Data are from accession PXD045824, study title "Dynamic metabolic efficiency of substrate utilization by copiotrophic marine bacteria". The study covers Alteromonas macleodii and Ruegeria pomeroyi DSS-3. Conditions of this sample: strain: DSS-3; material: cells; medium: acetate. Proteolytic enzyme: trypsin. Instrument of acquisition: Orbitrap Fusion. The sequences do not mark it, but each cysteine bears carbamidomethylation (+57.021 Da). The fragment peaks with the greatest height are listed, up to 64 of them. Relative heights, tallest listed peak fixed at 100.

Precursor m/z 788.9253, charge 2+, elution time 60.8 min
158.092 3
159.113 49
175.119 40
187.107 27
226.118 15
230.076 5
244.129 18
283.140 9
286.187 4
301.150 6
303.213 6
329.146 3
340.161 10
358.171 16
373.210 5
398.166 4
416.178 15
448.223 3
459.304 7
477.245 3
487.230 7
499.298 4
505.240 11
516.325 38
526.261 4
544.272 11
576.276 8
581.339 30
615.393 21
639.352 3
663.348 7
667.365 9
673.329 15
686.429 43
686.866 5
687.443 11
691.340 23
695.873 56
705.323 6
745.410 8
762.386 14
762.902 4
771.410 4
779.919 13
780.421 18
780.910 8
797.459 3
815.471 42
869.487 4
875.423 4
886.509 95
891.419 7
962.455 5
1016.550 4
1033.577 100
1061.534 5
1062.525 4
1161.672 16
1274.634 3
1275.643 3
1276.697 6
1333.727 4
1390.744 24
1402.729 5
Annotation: 1033.577 is y10; 886.509 is y9; 695.873 is y14^2+; 159.113 is a2; 686.429 is y7; 815.471 is y8; 175.119 is y1; 516.325 is y5; 581.339 is y11^2+; 187.107 is b2; 1390.744 is y14; 691.340 is b7; 615.393 is y6; 780.421 is parent-H2O^2+ iso1; 244.129 is b3; 1161.672 is y11; 358.171 is internal-GGDK; 226.118 is b3-H2O; 416.178 is b5; 673.329 is b7-H2O; 779.919 is parent-H2O^2+; 544.272 is b6; 667.365 is y13^2+; 283.140 is b4-H2O; 745.410 is y15^2+; 663.348 is a7; 891.419 is b9; 459.304 is y4; 1276.697 is y12; 303.213 is y2; 301.150 is b4; 686.866 is y14-H2O^2+; 1402.729 is b15; 230.076 is internal-GGD; 962.455 is b10; 526.261 is b6-H2O; 499.298 is y5-NH3; 1016.550 is y10-NH3; 869.487 is y9-NH3; 398.166 is b5-H2O; 286.187 is y2-NH3; 1333.727 is y13; 1275.643 is b14 iso1; 329.146 is internal-VGGD; 1274.634 is b14; 158.092 is y1-NH3; 797.459 is y8-H2O
Call: SVGGDKFAEAVGGVKR
Posterior probability: 0.99
PTMs: none; Precursor mass error: -0.5 ppm; Share of listed intensity explained: 89%; Bond coverage: 14 of 15; Protein: 30S ribosomal protein S1 (rpsA, Q5LVA0); Location: 439-454; Taxon: Ruegeria pomeroyi; Measured neutral mass: 1575.836 Da; Stretches of unproven order: G13-V14